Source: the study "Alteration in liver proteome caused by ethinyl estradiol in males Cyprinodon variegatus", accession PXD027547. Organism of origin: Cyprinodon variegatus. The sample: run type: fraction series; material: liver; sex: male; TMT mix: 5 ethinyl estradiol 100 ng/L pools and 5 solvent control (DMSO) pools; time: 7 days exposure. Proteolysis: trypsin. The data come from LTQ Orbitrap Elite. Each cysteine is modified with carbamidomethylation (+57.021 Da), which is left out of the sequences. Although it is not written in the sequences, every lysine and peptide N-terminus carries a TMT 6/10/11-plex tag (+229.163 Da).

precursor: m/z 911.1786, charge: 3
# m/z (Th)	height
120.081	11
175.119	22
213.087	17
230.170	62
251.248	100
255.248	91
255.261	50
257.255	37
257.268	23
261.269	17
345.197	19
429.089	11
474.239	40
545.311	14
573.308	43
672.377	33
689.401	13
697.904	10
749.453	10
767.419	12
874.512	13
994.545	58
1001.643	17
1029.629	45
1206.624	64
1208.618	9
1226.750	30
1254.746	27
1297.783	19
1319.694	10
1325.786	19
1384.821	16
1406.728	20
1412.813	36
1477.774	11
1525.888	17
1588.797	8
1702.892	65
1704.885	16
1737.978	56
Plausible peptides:
  DEVVKPQASLPDVQGFQFLR - confident, 99%
Mods: only the fixed ones | Formula: C119[13C]8H201N29[15N]2O35 | Cleavages seen: 12 of 19 | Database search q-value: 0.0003 | Protein match: Zgc:110239 (A0A3Q2C7M5) | Protein positions: 108-127 | Neutral mass: 2730.514 Da | Residues whose order the peaks leave open: P6-Q7, P11-D12, V13-Q14, G15-L19
What each peak is: immonium F = 120.081 | y1 = 175.119 | internal PD = 213.087 | cleaved tag = 230.170 | b1 = 345.197 | b2 = 474.239 | a3 = 545.311 | b3 = 573.308 | b4 = 672.377 | b9-H2O^2 = 697.904 | y6 = 767.419 | y8 = 994.545 | a5 = 1001.643 | b5 = 1029.629 | y10 = 1206.624 | a7 = 1226.750 | b7 = 1254.746 | a8 = 1297.783 | b8 = 1325.786 | a9 = 1384.821 | b9 = 1412.813 | y13 = 1477.774 | b10 = 1525.888 | y14-NH3 = 1588.797 | y15 = 1702.892 | b12 = 1737.978